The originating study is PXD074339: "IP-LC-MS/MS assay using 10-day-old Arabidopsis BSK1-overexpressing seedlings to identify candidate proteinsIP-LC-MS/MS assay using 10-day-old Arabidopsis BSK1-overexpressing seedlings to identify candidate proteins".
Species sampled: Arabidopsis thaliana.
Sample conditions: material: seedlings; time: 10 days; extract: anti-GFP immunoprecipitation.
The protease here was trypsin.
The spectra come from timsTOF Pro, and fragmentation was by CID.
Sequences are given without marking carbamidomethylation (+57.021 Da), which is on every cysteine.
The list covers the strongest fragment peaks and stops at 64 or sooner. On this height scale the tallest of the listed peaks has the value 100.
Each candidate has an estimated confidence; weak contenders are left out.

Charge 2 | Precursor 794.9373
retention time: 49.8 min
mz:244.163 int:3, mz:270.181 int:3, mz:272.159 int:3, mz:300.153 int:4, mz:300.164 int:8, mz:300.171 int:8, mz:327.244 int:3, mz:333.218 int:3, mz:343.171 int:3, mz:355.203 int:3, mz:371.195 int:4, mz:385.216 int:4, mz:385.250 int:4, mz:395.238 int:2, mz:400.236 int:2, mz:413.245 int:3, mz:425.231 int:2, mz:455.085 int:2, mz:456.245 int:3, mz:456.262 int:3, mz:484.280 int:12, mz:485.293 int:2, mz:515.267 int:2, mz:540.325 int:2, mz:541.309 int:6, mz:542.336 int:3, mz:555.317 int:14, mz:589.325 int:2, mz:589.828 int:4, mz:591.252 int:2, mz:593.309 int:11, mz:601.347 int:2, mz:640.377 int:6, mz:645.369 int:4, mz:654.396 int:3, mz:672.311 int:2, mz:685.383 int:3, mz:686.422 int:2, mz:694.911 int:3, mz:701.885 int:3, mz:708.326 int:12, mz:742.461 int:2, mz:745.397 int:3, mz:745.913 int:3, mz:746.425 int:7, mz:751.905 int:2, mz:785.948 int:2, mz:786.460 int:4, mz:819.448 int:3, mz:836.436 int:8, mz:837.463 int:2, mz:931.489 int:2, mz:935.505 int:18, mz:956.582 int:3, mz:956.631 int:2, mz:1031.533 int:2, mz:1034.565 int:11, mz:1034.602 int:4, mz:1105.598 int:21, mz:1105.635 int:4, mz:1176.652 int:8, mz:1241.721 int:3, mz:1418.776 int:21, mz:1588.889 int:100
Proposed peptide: VAEIAAVVKDMESVK
Reliability: 99%
Competing matches: -
Elemental formula: C69H121N17O23S; Share of listed intensity explained: 42%; Bond coverage: 11 of 14
Fragment matches: y3 (333.218), y5 (593.309), y6 (708.326), y7 (836.436), y8 (935.505), y9 (1034.565), y10 (1105.598), y11 (1176.652), y12^2 (645.369), y13 (1418.776), y14^2 (745.397), b3 (300.153), b4 (413.245), b5 (484.280), b6 (555.317), b7 (654.396), b4-H2O (395.238), a3 (272.159), a4 (385.250), prec-H2O^2 (785.948), internal VVK (327.244)